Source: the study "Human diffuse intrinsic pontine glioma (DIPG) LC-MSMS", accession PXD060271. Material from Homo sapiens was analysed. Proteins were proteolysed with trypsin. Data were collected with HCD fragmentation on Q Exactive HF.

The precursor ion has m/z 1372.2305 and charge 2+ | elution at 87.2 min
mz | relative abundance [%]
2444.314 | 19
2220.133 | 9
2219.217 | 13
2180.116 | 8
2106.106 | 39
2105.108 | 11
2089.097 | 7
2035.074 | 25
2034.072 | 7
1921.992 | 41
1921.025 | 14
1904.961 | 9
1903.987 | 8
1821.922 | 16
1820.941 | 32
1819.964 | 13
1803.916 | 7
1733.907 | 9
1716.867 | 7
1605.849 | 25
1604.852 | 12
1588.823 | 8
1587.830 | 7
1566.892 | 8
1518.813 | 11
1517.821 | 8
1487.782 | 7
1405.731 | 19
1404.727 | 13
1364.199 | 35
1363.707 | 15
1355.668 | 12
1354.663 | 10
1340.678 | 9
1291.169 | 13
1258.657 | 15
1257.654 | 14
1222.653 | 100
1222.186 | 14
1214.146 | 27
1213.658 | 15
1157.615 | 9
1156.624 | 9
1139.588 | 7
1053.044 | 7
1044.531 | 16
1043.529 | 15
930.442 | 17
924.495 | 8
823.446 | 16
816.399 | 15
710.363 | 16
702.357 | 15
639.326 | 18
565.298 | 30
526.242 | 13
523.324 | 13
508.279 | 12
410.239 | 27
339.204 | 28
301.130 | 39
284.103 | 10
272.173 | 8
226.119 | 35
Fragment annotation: 508.279 = y4, 565.298 = y5 +G, 702.357 = y6 +H, 816.399 = y7 +N, 930.442 = y8 +N, 1043.529 = y9 +L, 1156.624 = y10 +L, 1257.654 = y11 +T, 1404.727 = y12 +F, 1517.821 = y13 +L, 1604.852 = y14 +S, 2034.072 = y18, 2105.108 = y19 +A, 301.130 = b2 +YH, 526.242 = b4 +PQ, 639.326 = b5 +I, 710.363 = b6 +A, 823.446 = b7 +L, 924.495 = b8 +T, 1139.588 = b10 +SQ, 1587.830 = b14, 1363.707 = precursor-NH3 2+, 339.204 = internal-PQI, 410.239 = internal-PQIA, 523.324 = internal-PQIAL, 1044.531 = y9 isotope, 1258.657 = y11 isotope, 1364.199 = precursor-NH3 2+ isotope, 1405.731 = y12 isotope, 1518.813 = y13 isotope, 1588.823 = b14 isotope
First choice: YHPQIALTSQSLFTLLNNHGPTYK 0.90
Modified residues: none
Calculated monoisotopic mass: 2742.4129 Da
Mass error: +12.2 ppm
Protein: Little elongation complex subunit 2 (ICE2, Q659A1)
Observed mass: 2742.446 Da
Order not shown by the fragments: Y1-H2, P3-Q4, S9-Q10, P21-K24